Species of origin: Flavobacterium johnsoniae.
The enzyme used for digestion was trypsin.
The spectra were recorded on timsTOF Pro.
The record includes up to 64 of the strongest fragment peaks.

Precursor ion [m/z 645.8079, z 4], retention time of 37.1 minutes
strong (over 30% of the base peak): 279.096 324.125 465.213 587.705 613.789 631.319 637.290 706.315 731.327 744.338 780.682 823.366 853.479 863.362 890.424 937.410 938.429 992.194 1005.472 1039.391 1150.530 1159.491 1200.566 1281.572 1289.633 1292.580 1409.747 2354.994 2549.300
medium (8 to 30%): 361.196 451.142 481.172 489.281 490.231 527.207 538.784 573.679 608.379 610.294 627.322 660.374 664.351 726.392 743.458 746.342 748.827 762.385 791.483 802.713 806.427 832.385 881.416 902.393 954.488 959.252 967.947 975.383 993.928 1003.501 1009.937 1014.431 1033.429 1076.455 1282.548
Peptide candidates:
- LIEKIEEDDDVMNVYHTMKEE, 90%
Chemical formula: C110H174N26O41S2
Protein: Probable transcriptional regulatory protein Fjoh_2560 (Fjoh_2560, A5FGS7)
Organism: Flavobacterium johnsoniae
Precursor neutral mass: 2579.202 Da
Order not fixed by the main ion series: L1-E7, N13-V14, Y15-H16, T17-E21
Ions assigned: y5 (637.290), y7 (937.410), y9 (1150.530), y10 (1281.572), y14++ (863.362), b10 (1200.566)